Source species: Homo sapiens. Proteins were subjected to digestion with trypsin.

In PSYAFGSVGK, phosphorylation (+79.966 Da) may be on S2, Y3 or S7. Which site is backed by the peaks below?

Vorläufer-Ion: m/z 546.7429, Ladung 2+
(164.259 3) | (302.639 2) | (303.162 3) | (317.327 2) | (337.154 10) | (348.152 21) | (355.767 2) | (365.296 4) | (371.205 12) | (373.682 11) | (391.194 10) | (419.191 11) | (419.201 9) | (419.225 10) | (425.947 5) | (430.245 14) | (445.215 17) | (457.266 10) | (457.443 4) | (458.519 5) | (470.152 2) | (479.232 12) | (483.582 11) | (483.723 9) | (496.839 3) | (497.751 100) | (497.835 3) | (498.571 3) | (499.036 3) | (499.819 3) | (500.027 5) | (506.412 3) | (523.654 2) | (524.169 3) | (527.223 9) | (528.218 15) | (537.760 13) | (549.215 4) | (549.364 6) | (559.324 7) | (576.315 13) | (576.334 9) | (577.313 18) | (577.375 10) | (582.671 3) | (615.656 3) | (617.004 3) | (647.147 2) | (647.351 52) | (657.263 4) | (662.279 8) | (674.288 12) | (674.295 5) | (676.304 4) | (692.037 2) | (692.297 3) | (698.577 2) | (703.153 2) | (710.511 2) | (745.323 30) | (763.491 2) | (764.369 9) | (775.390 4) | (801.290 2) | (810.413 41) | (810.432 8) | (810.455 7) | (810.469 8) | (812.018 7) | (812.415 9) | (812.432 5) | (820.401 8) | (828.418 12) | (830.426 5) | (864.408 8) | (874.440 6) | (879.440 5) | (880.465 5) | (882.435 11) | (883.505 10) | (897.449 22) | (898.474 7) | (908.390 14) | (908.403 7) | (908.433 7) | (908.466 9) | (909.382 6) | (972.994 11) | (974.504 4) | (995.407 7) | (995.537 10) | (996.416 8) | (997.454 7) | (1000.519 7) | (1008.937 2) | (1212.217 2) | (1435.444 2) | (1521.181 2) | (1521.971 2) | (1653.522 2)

Supporting ion data: b3 at 348.152, y6 at 674.288 and y7 at 745.323. Fit: S7, not Y3. Take b3 at 348.152, y7 at 745.323 and y8 at 908.390: this evidence fits S7 and not S2. The modification is placed on S7, which gives PSYAFGS(+79.97)VGK.

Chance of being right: 99%
Labelled peaks: 497.751 [precursor-H3PO4 2+], 647.351 [y7-H3PO4], 810.413 [y8-H3PO4], 745.323 [y7], 897.449 [y9-H3PO4], 348.152 [b3], 908.390 [y8], 576.315 [y6-H3PO4], 674.288 [y6], 419.191 [b4], 391.194 [a4], 527.223 [y5], 996.416 [y9 M+1], 995.407 [y9], 657.263 [y6-NH3], 692.297 [b7-H3PO4]